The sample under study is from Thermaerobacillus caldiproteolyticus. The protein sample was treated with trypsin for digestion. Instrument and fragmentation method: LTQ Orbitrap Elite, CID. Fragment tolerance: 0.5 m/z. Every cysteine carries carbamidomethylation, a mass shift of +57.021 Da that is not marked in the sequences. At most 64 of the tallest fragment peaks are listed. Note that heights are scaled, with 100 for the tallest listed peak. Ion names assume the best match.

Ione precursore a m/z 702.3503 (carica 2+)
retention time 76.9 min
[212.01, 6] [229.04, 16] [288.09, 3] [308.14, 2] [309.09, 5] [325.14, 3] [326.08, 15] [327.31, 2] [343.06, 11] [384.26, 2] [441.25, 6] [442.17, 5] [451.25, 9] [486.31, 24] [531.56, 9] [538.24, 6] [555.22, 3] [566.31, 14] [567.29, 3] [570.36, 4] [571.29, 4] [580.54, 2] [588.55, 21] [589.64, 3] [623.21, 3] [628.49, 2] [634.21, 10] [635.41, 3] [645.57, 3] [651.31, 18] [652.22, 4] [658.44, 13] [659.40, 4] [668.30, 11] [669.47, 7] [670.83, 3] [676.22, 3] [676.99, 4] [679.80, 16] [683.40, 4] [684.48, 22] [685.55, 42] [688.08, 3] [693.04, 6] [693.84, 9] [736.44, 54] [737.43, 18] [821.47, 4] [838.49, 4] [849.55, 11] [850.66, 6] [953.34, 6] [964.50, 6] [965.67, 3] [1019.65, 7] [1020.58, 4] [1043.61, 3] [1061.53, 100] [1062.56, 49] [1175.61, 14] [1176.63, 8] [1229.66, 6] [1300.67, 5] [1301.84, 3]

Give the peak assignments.
288.09 (y2) | 451.25 (y3) | 566.31 (y4) | 736.44 (y6) | 849.55 (y7) | 964.50 (y8) | 1061.53 (y9) | 531.56 (y9++) | 1175.61 (y10) | 588.55 (y10++) | 229.04 (b2) | 343.06 (b3) | 555.22 (b5) | 668.30 (b6) | 838.49 (b8) | 953.34 (b9) | 1229.66 (b11) | 1043.61 (y9-H2O) | 212.01 (b2-NH3) | 325.14 (b3-H2O) | 326.08 (b3-NH3) | 538.24 (b5-NH3) | 651.31 (b6-NH3) | 821.47 (b8-NH3) | 567.29 (y4 isotope) | 652.22 (b6-NH3 isotope) | 737.43 (y6 isotope) | 850.66 (y7 isotope) | 965.67 (y8 isotope) | 1062.56 (y9 isotope) | 1176.63 (y10 isotope)

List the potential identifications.
NNNPDIGLDYIR - firm, 99%

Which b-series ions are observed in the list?
b2, b3, b5, b6, b8, b9 and b11.